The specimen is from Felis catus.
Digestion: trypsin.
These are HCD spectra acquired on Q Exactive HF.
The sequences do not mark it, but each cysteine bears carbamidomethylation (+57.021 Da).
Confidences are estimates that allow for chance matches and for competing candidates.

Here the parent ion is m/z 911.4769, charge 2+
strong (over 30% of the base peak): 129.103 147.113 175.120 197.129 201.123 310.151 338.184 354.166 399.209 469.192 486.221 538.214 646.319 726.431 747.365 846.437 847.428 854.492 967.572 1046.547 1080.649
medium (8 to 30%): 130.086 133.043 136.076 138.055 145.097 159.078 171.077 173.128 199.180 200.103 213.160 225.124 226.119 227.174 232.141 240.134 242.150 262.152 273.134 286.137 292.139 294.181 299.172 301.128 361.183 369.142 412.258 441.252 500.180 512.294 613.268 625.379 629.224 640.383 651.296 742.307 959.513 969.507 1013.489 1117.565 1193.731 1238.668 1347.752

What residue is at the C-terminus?
The residue is arginine (R).

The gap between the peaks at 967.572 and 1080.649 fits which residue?
Observed 113.077, residue mass 113.084, matched to leucine or isoleucine (L/I).

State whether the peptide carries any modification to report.
Yes, namely cyclisation to pyroglutamate on the N-terminus.

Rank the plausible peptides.
[-17.0265]-QLEDCLILQTLLHSR (almost certain)

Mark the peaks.
y8 (967.572) | y9 (1080.649) | b4 (469.192) | y7 (854.492) | y1 (175.120) | int(LHS) (338.184) | b3 (354.166) | y6 (726.431) | a2 (197.129) | y3 (399.209) | y2 (262.152) | y4 (512.294) | b2 (225.124) | b5 (629.224) | y5 (625.379) | immonium C(cam) (133.043) | b6 (742.307) | y10 (1193.731)

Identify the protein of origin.
RAB3 GTPase activating non-catalytic protein subunit 2 (RAB3GAP2, A0ABI7W399), residues 893 to 907.

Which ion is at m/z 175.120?
The ion observed at m/z 175.120 is y1. It represents the last residue (R), charge 1+.

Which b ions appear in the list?
b2, b3, b4, b5 and b6.